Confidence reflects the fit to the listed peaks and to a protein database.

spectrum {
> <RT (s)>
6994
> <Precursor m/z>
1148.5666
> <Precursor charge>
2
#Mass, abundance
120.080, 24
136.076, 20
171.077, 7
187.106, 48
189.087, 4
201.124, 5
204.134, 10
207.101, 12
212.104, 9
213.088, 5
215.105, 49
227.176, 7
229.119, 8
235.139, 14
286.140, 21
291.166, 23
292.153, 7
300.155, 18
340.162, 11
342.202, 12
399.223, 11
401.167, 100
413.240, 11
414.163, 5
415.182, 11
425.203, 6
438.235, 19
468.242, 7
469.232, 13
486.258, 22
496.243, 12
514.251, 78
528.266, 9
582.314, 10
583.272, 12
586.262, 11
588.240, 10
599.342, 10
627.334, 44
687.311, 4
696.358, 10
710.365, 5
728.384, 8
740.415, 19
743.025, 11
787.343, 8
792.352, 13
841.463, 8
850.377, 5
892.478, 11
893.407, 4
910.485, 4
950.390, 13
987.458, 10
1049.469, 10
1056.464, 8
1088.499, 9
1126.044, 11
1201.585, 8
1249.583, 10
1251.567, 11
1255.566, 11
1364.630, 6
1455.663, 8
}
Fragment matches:
imm Y	136.076
a2	187.106
y2-H2O	189.087
internal SI	201.124
y2	207.101
b2	215.105
internal II	227.176
internal DI	229.119
b3	286.140
internal ADI	300.155
internal DII	342.202
internal VADI	399.223
b4	401.167
internal ADII	413.240
y4	469.232
a5	486.258
b5-H2O	496.243
b5	514.251
a6	599.342
b6	627.334
b7	740.415
y7	792.352
b8	841.463
y8	893.407
b9-H2O	910.485
y9	1056.464
y11	1255.566
y13	1455.663
Likeliest peptide: DVADIILTSIAQYTHGEYVST
Posterior probability: 99%
Close rivals: n/a
Formula: C102H158N24O36
Calculated monoisotopic mass: 2295.1271 Da
Explained intensity: 62%
Protein: Ecp2 effector protein-like domain-containing protein (CKM354_001213000, A0A9P3CZG7)
Neutral mass: 2295.119 Da
Termini: one end was not made by the enzyme
Residues the ladder does not order: D1-V2, S9-I10, A11-Q12, H15-E17, Y18-V19, S20-T21

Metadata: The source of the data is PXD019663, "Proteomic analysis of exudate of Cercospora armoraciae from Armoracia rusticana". Origin (species): Cercospora armoraciae. Sample details: material: hyphal exudate droplets; medium: potato dextrose agar; time: 20 days growth. For digestion, trypsin was used. Mass spectrometer used: Orbitrap Fusion Lumos.